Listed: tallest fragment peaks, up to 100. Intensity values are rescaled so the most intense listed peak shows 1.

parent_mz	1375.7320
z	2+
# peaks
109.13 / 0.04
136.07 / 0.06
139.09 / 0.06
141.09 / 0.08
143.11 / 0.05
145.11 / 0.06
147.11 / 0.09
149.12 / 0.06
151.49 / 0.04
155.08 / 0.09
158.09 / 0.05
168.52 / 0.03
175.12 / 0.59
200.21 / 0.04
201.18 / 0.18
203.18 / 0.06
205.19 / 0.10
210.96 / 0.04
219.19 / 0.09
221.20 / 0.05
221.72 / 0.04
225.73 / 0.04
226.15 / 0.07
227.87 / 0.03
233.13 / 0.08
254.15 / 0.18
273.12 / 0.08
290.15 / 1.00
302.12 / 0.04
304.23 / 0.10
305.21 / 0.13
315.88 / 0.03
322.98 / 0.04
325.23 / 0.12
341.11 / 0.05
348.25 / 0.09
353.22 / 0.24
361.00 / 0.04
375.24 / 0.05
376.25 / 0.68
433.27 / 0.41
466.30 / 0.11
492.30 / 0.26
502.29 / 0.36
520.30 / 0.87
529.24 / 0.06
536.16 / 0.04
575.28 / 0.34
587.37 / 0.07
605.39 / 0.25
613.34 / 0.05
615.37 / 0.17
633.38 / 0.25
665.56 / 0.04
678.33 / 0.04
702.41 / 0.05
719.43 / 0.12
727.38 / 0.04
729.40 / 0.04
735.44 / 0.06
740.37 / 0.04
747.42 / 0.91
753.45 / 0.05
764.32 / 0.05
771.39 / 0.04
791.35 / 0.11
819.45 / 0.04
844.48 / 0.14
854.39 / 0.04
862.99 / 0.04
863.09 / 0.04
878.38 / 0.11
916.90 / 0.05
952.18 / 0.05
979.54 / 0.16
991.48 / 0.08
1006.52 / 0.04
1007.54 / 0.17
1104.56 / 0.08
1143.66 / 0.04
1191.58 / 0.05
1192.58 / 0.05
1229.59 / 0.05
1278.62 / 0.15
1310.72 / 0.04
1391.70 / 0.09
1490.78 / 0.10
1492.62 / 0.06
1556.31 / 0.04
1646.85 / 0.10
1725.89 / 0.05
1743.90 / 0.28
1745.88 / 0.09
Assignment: [+304.2054]-AGSINPYPGVVISSLLSSEGIDDR - firm, 99%
Mods: an iTRAQ 8-plex tag on the N-terminus
Monoisotopic mass: 2749.4441 Da
Bonds covered: 19 of 23
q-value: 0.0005
Protein: DUF1995 domain-containing protein (PHATR_44212, B5Y5Q7)
Location: 162-185
Protein's organism: Phaeodactylum tricornutum
Labelled peaks: y_2 290.15; b_5 747.42; b_3 520.30; b_1 376.25; y_1 175.12; b_2 433.27; b_3-H2O 502.29; y_5 575.28; y_17 1743.90; a_3 492.30; b_4 633.38; a_4 605.39; internal PGVV 353.22; internal PGV 254.15; b_4-H2O 615.37; b_7 1007.54; a_7 979.54; y_12 1278.62; b_6 844.48; a_5 719.43; y_7 791.35; internal PGVVI 466.30; y_8 878.38; y_16 1646.85; y_14 1490.78; a_1 348.25; y_13 1391.70; internal PG 155.08; y_9 991.48; y_2-NH3 273.12; y_10 1104.56; imm Y 136.07; y_11+i 1192.58; y_11 1191.58; y_17-H2O 1725.89; internal PYPGVV 613.34; y_1-NH3 158.09

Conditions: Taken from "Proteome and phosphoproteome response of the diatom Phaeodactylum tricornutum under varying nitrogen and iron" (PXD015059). Sample origin: Phaeodactylum tricornutum. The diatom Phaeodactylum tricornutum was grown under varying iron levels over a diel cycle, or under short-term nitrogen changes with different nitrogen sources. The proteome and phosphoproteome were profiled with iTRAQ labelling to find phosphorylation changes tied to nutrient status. Conditions of this sample: material: cells. Digestion enzyme: trypsin. Data were collected on LTQ Orbitrap Velos.